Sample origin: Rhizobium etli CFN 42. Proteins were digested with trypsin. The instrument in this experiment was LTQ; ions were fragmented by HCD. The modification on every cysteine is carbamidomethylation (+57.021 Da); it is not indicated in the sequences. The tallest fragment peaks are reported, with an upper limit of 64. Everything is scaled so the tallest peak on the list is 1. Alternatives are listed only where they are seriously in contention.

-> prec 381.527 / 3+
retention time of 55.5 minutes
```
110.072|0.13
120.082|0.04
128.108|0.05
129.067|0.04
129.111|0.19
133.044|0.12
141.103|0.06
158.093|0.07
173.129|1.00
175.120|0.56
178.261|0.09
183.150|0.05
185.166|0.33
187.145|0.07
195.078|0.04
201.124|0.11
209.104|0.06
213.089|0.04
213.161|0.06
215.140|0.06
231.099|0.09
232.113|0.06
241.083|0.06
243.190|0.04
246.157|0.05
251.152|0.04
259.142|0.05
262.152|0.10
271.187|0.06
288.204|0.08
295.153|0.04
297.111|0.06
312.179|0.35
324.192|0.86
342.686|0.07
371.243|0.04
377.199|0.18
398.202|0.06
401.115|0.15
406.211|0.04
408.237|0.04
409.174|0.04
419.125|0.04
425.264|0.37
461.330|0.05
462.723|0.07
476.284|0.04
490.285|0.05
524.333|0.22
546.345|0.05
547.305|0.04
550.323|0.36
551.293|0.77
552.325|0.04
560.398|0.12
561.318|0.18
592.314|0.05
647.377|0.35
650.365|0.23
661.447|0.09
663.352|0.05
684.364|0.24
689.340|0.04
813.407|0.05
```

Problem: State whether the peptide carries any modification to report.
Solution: No.

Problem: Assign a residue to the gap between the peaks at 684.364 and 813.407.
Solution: Peak-to-peak difference 129.043; matches glutamate (E), residue mass 129.043.

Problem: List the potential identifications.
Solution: SLEECVIHR
Reliability: 99%

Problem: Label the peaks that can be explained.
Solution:
175.120  y1
312.179  y2
425.264  y3
524.333  y4
684.364  y5
342.686  y5++
813.407  y6
201.124  b2
158.093  y1-NH3
295.153  y2-NH3
408.237  y3-NH3
398.202  y6-H2O++
462.723  y7-H2O++
173.129  a2
401.115  internal-EEC-H2O
419.125  internal-EEC
110.072  imm. H
133.044  imm. C(cam)

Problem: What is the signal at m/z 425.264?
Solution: That peak, m/z 425.264, is y3: the last 3 residues (IHR), charge 1+.